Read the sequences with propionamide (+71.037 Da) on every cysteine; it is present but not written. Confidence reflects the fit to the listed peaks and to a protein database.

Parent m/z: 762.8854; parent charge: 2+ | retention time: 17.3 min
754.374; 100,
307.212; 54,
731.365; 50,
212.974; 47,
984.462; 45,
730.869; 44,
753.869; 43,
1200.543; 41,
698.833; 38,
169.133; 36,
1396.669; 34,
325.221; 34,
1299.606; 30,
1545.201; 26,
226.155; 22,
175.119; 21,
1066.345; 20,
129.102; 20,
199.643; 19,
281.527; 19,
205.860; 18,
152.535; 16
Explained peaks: 175.12 -> y1; 984.46 -> y8; 1200.54 -> y10; 1299.61 -> y11; 1396.67 -> y12; 698.83 -> y12(2+); 226.16 -> b2; 325.22 -> b3; 307.21 -> b3-H2O; 753.87 -> p-H2O(2+); 754.37 -> p-NH3(2+)
Match: KPVTDAENCHLAR
Conf.: fairly high
Modified residues: only the fixed ones
Formula: C63H105N21O21S
Intensity explained: 59%
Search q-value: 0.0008
Protein match: Serotransferrin (TF, Q29443)

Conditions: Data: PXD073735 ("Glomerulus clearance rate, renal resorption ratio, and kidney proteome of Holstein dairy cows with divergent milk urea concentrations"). The sample is from Bos taurus. Experimental condition: strain: German Holstein; material: kidney cortex and medulla; medium: total mixed ration, 15% crude protein. Digest: trypsin. Data were collected on Q Exactive HF.